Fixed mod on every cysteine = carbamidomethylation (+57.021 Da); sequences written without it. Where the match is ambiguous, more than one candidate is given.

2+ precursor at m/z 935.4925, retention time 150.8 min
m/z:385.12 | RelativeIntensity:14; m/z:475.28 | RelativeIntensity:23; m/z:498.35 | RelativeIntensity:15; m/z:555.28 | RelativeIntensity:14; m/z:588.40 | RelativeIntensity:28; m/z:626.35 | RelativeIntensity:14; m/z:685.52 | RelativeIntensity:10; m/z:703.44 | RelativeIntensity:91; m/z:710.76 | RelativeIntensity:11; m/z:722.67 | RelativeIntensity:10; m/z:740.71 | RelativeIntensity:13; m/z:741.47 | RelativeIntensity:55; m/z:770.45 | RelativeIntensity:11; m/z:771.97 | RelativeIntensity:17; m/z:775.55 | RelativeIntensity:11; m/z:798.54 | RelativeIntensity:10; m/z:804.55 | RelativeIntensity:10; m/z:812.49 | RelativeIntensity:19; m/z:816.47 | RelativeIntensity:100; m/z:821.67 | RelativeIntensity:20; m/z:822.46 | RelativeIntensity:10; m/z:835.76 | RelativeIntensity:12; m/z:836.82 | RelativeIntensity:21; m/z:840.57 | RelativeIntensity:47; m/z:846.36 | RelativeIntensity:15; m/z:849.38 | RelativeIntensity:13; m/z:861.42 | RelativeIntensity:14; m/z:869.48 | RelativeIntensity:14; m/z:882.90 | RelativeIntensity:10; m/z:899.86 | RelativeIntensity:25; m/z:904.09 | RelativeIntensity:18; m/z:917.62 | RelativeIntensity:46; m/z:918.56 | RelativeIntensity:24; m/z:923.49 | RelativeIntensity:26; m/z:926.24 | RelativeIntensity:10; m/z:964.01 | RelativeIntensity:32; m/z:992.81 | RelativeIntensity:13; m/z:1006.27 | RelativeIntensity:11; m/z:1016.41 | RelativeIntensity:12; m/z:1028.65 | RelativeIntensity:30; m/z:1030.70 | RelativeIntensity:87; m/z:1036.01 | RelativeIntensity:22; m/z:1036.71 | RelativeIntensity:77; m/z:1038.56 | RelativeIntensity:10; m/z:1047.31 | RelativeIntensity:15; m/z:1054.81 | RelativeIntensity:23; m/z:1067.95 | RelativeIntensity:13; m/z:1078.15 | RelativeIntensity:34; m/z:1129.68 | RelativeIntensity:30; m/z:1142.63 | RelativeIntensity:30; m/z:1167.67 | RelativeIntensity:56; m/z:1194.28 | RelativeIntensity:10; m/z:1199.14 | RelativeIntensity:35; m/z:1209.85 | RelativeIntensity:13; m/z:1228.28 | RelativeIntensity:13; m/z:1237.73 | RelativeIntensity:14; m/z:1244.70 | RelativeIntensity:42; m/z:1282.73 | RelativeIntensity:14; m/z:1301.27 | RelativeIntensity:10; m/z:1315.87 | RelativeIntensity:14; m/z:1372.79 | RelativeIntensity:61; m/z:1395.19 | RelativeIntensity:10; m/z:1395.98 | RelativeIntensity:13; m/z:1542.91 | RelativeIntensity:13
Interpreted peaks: y4 (475.28), y5 (588.40), y6 (703.44), y7 (816.47), y9 (1030.70), y10 (1129.68), y11 (1244.70), y12 (1315.87), y13 (1372.79), y15 (1542.91), y15(2+) (771.97), y16(2+) (821.67), b5 (498.35), b6 (555.28), b7 (626.35), b8 (741.47), b9 (840.57), b12 (1167.67), b13 (1282.73), b14 (1395.98), y7-H2O (798.54), b10-H2O (923.49), b11-H2O (1036.71), a9 or y16-H2O(2+) (812.49)
Match: [+26.0157]-MAVGLGADVTIIDLNADR [0.90]
Mods: an acetaldehyde adduct on the N-terminus | Calculated monoisotopic mass: 1868.9666 Da | Error: +2.1 ppm | Intensity explained: 57% | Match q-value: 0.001 | Organism: Bacillus subtilis | Precursor neutral mass: 1868.970 Da | Residues the ladder does not order: M1-A2, G4-L5, T10-I11, N15-R18

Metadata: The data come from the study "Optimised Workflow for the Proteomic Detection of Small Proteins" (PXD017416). The sample derives from Bacillus subtilis subsp. subtilis str. 168. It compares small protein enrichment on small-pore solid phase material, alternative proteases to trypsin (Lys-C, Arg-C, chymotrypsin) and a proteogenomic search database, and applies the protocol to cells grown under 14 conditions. Cleaved with trypsin. The technique used to fragment the peptides was CID. Low-resolution MS/MS; allow 0.5 m/z on fragment masses.